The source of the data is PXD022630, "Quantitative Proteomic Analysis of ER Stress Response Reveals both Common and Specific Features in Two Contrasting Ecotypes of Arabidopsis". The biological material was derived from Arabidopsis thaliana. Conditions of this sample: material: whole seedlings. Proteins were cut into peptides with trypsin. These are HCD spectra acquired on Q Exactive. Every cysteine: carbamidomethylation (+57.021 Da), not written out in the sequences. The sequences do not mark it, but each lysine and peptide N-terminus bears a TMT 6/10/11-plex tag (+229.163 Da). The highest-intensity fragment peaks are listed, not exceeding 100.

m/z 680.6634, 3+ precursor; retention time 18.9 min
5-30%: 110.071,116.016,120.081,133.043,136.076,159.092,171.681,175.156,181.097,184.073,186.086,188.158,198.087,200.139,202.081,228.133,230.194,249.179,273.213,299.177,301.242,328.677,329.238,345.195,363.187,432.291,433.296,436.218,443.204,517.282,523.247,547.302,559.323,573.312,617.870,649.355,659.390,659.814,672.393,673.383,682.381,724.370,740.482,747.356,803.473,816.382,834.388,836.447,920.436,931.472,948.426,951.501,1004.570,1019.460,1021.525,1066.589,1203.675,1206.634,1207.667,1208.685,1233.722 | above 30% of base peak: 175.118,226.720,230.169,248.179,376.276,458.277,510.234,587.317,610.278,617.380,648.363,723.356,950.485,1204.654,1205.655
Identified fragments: 175.118 = y_1; 436.218 = y_4; 523.247 = y_5; 610.278 = y_6; 723.356 = y_7; 836.447 = y_8; 950.485 = y_9; 1021.525 = y_10; 1206.634 = y_12; 329.238 = b_1; 458.277 = b_2; 587.317 = b_3; 747.356 = b_4; 834.388 = b_5; 948.426 = b_6; 1019.460 = b_7; 816.382 = b_5-H2O; 301.242 = a_1; 559.323 = a_3; 920.436 = a_6; 133.043 = immonium C(cam); 230.169 = tag ion; 724.370 = y_7 M+1; 951.501 = y_9 M+1
Top hit: VEECSNAANLLSSSSSR
Confidence in the match: secure
PTMs: only the fixed ones; Molecular formula: C78[13C]4H139N24[15N]O33S; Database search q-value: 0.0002; Measured neutral mass: 2038.968 Da